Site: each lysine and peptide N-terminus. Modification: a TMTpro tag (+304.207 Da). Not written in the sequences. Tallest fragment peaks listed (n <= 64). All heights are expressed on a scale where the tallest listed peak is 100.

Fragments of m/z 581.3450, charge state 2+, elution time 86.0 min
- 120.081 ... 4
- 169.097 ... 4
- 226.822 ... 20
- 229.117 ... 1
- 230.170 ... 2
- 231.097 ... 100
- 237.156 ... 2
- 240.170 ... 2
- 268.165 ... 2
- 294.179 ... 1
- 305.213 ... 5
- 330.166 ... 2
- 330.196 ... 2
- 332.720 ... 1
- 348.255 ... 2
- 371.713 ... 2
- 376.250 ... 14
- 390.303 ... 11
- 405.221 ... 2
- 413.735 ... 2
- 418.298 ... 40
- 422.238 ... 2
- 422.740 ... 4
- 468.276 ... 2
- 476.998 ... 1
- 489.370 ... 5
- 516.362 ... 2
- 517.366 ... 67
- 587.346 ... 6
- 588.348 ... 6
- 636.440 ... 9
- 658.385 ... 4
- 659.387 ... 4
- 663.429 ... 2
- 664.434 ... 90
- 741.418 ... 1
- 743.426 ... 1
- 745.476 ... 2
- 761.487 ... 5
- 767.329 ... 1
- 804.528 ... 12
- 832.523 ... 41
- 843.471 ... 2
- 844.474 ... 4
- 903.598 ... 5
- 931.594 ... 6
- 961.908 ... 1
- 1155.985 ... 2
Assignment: LVFPAVPD (confidence 98%)
Elemental formula: C50[13C]7H89N9[15N]2O14 | Theoretical neutral mass: 1160.6766 Da | Precursor mass error: -1.0 ppm | Matched intensity: 80% | Bond coverage: 6 of 7 | Order taken from the database: P7-D8
Ion assignments:
imm. F: 120.081
PA internal: 169.097
y2: 231.097
PAV internal: 268.165
tag ion: 305.213
y3: 330.166
a1: 390.303
b1: 418.298
a2: 489.370
b2: 517.366
a3: 636.440
b3: 664.434
b4: 761.487
a5: 804.528
b5: 832.523
a6: 903.598
b6: 931.594

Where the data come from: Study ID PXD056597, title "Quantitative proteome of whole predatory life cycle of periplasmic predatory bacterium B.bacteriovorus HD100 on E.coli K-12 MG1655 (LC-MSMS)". The sample under study is from Bdellovibrio bacteriovorus HD100. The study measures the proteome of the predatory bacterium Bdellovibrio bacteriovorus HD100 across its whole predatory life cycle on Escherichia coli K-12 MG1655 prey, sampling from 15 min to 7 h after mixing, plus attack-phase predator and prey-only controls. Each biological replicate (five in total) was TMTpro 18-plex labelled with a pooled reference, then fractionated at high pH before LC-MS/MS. The sample: strain: HD100 and K-12 MG1655; material: cell pellet; genotype: wild type; medium: Ca/HEPES buffer. Protease for the digest: trypsin. Instrument | Orbitrap Fusion Lumos.